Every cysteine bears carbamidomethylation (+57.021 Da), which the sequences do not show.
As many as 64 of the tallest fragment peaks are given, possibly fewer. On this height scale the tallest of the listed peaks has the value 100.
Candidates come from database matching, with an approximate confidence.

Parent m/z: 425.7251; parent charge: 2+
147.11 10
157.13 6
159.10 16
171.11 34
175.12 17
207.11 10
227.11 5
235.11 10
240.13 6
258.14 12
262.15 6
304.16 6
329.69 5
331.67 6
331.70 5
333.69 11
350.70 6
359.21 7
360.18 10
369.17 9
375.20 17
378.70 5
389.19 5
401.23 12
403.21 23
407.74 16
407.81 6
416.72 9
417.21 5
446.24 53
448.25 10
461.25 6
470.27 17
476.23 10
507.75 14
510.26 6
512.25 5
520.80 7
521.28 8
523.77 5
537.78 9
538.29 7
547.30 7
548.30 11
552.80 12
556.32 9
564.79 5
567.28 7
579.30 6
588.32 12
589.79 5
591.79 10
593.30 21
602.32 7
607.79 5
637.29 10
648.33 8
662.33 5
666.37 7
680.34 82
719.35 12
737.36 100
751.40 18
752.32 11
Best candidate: IGSFAAER 99%
Chemical formula: C37H59N11O12
Cleavages seen: 7 of 7
From protein: Uncharacterized protein (TGME49_320160, S8GSI0)
Species: Toxoplasma gondii
Neutral mass: 849.436 Da
Order not shown by the fragments: none
What each peak is:
b2: 171.11
y1: 175.12
internal SF-CO: 207.11
internal SF: 235.11
b3-H2O: 240.13
b3: 258.14
y2: 304.16
y6-H2O(2+): 331.67
y7-H2O(2+): 360.18
y3: 375.20
prec-H2O(2+): 416.72
prec-NH3(2+): 417.21
y4: 446.24
y5: 593.30
y6-H2O: 662.33
y6: 680.34
y7-H2O: 719.35
y7: 737.36

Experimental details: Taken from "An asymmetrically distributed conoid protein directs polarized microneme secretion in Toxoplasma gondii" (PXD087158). Sample source (organism): Toxoplasma gondii ME49. Conditions of this sample: extract: streptavidin enrichment of biotinylated proteins, in-gel tryptic digest. Protease used: trypsin.